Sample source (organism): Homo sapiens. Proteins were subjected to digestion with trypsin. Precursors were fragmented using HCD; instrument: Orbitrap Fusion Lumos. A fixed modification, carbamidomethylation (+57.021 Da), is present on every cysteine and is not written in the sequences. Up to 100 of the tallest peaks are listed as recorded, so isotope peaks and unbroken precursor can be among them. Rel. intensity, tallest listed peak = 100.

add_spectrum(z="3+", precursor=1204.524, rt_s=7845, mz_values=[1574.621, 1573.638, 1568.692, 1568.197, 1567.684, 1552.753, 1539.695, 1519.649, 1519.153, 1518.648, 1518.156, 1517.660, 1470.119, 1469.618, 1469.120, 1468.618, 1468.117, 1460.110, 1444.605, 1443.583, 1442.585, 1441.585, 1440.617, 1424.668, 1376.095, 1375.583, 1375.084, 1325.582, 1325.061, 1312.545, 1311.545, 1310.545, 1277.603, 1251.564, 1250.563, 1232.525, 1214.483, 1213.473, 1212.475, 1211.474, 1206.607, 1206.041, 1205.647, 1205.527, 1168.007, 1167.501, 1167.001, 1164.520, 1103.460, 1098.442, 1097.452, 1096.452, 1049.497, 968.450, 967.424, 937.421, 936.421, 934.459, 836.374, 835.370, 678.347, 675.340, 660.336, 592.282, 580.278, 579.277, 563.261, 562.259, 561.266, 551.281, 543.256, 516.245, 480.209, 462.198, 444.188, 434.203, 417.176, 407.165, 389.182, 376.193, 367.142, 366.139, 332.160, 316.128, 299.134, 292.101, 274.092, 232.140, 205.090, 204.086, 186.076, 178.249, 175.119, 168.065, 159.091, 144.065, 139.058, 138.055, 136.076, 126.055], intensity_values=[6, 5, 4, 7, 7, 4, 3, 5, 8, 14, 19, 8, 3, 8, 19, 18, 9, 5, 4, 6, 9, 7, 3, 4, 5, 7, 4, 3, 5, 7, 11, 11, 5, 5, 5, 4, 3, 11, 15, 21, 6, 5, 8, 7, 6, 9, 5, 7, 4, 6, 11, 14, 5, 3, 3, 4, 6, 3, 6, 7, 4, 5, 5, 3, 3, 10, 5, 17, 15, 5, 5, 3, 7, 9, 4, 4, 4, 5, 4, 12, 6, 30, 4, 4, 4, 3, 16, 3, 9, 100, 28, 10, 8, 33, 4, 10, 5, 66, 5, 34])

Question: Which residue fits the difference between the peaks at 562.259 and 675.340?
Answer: It works out to 113.081, which fits leucine or isoleucine (L/I) (residue mass 113.084).

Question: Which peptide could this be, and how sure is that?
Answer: AGTSYVVGETWEKPYQGWMMVDCTCLGEGSGR
Match confidence: confident
Could also be: none in contention

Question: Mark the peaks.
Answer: 1211.474 (y11+) | 562.259 (y6+) | 1212.475 (y11+ iso1) | 561.266 (b6-H2O+) | 1096.452 (y10+) | 376.193 (y4+) | 1213.473 (y11+ iso2) | 1311.545 (y12+ iso1) | 1097.452 (y10+ iso1) | 1310.545 (y12+) | 579.277 (b6+) | 462.198 (b5-H2O+) | 1442.585 (y13+ iso1) | 175.119 (y1+) | 835.370 (y8+) | 1312.545 (y12+ iso2) | 1441.585 (y13+) | 480.209 (b5+) | 1443.583 (y13+ iso2) | 836.374 (y8+ iso1) | 936.421 (y9+) | 660.336 (b7-H2O+) | 675.340 (y7+) | 563.261 (y6+ iso1) | 551.281 (a6+) | 136.076 (immonium Y) | 299.134 (b4-H2O+) | 678.347 (b7+) | 417.176 (int(ETW)) | 389.182 (int(PYQ)) | 159.091 (immonium W) | 937.421 (y9+ iso1) | 1214.483 (y11+ iso3) | 232.140 (y2+) | 580.278 (b6+ iso1)

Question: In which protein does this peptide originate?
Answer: Fibronectin (FN1, P02751), residues 191 to 222.

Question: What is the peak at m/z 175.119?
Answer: That's y1+ at m/z 175.119, in other words the last residue (R), charge 1+.

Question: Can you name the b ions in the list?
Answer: b5, b6 and b7.